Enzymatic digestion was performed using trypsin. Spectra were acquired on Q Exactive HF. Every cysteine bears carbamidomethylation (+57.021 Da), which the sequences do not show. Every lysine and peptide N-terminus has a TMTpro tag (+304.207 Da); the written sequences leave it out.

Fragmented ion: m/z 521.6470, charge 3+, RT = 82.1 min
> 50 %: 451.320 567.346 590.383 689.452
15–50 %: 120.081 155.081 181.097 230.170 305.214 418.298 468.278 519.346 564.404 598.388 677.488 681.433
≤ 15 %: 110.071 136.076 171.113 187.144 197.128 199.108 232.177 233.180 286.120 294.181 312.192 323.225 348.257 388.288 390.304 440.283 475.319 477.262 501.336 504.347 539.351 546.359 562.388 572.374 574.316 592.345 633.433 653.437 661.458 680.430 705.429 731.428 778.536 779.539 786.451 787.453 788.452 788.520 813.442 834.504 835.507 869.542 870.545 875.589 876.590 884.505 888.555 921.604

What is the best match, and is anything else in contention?
YVIPGMFK (confidence 99%)

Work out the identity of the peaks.
y1: 451.320
b2: 567.346
b1: 468.278
y2: 598.388
imm(F): 120.081
whole tag: 305.214
b3: 680.430
a1: 440.283
a2: 539.351
internal-PGM: 286.120
imm(Y): 136.076
y4: 786.451
b5: 834.504